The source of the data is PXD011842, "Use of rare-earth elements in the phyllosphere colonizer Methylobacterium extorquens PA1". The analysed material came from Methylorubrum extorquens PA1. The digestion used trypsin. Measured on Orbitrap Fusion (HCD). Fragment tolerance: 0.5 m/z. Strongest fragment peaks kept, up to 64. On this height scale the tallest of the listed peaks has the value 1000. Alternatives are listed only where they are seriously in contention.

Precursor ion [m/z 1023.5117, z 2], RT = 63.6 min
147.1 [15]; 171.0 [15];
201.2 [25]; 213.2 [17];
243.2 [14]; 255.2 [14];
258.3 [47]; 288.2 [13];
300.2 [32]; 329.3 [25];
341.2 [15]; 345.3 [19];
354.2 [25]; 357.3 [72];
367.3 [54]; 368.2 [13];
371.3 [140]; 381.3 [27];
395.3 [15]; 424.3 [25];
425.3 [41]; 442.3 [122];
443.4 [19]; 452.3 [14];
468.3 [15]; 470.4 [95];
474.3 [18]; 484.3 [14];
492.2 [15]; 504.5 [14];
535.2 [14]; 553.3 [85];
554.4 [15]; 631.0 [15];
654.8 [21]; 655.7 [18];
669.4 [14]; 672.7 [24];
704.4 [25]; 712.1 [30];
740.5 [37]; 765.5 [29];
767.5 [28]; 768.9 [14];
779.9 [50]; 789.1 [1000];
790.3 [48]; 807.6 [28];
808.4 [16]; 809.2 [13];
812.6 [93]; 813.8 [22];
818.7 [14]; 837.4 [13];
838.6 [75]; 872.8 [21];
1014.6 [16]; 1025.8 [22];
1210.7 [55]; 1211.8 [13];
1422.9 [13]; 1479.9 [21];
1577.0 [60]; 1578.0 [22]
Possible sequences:
  LGEAVPGPDGEPDPAAVEAVR	99%
Mods: none | Chemical formula: C88H140N24O32 | Calculated monoisotopic mass: 2045.0065 Da | Mass error: +1.1 ppm | Bonds covered: 8 of 20 | Residues whose order the peaks leave open: L1-E3, P8-D9, G10-D13, P14-E18, A19-R21
Fragment assignments: 300.2 = b(3)+ | 345.3 = y(3)+ | 354.2 = b(4)-NH3+ | 371.3 = b(4)+ | 442.3 = a(5)+ | 470.4 = b(5)+ | 704.4 = b(8)-NH3+ | 712.1 = y(14)++ | 740.5 = y(15)++ | 789.1 = y(16)++ | 812.6 = y(8)+ | 838.6 = y(17)++ | 1210.7 = y(12)+ | 1211.8 = y(12)+ isotope | 1479.9 = y(15)+ | 1577.0 = y(16)+ | 1578.0 = y(16)+ isotope